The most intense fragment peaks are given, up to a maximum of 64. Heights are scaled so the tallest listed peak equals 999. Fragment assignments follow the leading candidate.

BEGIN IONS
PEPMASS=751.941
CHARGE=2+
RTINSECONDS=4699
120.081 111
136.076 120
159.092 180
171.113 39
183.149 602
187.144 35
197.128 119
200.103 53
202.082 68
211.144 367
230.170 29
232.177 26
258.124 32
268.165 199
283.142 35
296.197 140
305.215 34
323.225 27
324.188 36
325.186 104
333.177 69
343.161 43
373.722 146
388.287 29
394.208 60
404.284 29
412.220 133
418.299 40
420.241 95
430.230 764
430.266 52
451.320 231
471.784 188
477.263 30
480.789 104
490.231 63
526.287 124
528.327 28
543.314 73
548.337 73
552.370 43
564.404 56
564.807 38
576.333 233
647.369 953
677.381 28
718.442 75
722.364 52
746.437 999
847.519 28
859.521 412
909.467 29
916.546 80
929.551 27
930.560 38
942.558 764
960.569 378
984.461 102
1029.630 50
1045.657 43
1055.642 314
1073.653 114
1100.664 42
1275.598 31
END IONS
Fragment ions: 171.113 (int VA); 183.149 (int LP-CO); 202.082 (y3-H2O); 211.144 (int LP); 268.165 (int PLG); 305.215 (intact tag); 325.186 (int PLGG); 333.177 (y4); 412.220 (y5-H2O); 420.241 (b1); 430.230 (y5); 477.263 (b2); 543.314 (y6); 548.337 (a3); 576.333 (b3); 647.369 (b4); 718.442 (a5); 746.437 (b5); 859.521 (b6); 942.558 (b7-H2O); 960.569 (b7); 1045.657 (a8); 1055.642 (b8-H2O); 1073.653 (b8)
Matches: {"[TMTpro]-DGVAVITLPLGGS": 0.99}
Elemental formula: C61[13C]7H116N14[15N]2O21
Calculated monoisotopic mass: 1501.8676 Da
Matched intensity: 72%
Backbone bonds with an ion: 9 of 12
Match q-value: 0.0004
Source protein: DmX-like protein 2 (Dmxl2, Q8BPN8)
Position in protein: 1210-1222
Neutral mass: 1501.867 Da
Cleavage: one end was not made by the enzyme
Order taken from the database: L10-S13

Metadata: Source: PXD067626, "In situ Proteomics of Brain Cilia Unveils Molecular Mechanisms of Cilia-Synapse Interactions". The sample analysed here came from Mus musculus. Conditions of this sample: extract: streptavidin-enriched biotinylated proteins; fraction: fraction 6. Enzyme: trypsin. Fragmented by HCD.